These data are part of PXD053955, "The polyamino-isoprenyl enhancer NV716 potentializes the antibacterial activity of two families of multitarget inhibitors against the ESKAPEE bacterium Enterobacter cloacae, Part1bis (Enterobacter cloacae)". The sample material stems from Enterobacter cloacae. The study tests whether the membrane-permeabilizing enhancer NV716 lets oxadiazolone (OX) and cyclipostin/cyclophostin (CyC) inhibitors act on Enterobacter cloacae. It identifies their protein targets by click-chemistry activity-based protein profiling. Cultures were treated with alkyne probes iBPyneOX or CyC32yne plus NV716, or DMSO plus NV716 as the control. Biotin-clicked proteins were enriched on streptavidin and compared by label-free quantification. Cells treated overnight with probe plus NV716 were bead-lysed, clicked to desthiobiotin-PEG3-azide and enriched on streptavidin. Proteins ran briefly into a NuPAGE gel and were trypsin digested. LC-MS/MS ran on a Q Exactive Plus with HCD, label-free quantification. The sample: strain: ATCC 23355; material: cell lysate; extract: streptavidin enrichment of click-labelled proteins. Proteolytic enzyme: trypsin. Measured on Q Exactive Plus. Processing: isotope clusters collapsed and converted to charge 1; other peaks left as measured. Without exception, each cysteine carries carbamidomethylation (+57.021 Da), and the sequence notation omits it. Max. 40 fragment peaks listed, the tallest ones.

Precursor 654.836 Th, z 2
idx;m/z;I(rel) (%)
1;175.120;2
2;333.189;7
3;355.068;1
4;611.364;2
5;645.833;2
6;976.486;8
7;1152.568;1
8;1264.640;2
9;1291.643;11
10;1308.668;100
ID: RGGTVQYVDASR, probability 0.90
Modifications: none; Formula: C54H89N19O19; Monoisotopic mass: 1307.6582 Da; Precursor neutral mass: 1307.657 Da; Order taken from the database: G2-D9, A10-S11
Matched peaks:
y1 +R	175.120
y3 +AS	333.189
y11	1152.568
b9	976.486
precursor-H2O++	645.833
precursor	1308.668